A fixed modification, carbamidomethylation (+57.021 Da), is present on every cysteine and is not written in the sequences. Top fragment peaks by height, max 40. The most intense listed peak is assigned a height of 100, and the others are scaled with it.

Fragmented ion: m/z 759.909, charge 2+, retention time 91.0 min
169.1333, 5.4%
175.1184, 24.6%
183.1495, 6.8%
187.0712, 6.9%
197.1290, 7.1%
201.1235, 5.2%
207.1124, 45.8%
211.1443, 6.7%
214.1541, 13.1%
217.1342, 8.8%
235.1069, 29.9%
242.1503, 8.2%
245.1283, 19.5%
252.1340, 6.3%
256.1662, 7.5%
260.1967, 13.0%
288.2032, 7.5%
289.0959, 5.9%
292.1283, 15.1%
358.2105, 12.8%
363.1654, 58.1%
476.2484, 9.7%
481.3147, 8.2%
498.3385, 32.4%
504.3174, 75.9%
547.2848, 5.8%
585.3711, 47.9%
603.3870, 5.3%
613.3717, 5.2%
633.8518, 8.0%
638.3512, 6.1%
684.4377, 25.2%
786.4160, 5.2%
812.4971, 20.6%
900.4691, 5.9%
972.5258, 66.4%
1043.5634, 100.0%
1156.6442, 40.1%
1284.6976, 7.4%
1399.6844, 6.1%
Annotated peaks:
mz,ion
175.1184,y1
183.1495,internal-PI-CO
207.1124,a2
211.1443,internal-PI
214.1541,internal-QI-CO
235.1069,b2
242.1503,internal-QI
288.2032,y2
289.0959,internal-CQ
292.1283,internal-YQ
363.1654,b3
476.2484,b4
481.3147,y4-NH3
498.3385,y4
547.2848,b5
585.3711,y5
633.8518,y11-H2O²⁺
684.4377,y6
812.4971,y7
972.5258,y8
1043.5634,y9
1156.6442,y10
1284.6976,y11
Potential peptides: {"AYQIACQVSPILR": "very strong, 99%"}
Modified residues: only the fixed ones
Chemical formula: C67H111N19O19S
Bonds covered: 10 of 12
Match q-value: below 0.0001
Protein: Phospholipid/glycerol acyltransferase domain-containing protein (SPO0716, Q5LVI5)
Organism: Ruegeria pomeroyi
Residues whose order the peaks leave open: A1-Y2, P10-I11

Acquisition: Organisms in this study: Alteromonas macleodii and Ruegeria pomeroyi DSS-3. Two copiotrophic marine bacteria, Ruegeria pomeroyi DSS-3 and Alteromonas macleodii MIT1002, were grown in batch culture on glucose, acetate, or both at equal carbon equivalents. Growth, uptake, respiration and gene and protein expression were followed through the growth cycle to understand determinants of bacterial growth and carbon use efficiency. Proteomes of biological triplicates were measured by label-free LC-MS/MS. Peptides were generated by digestion with trypsin. Tandem mass spectra were obtained on Orbitrap Fusion.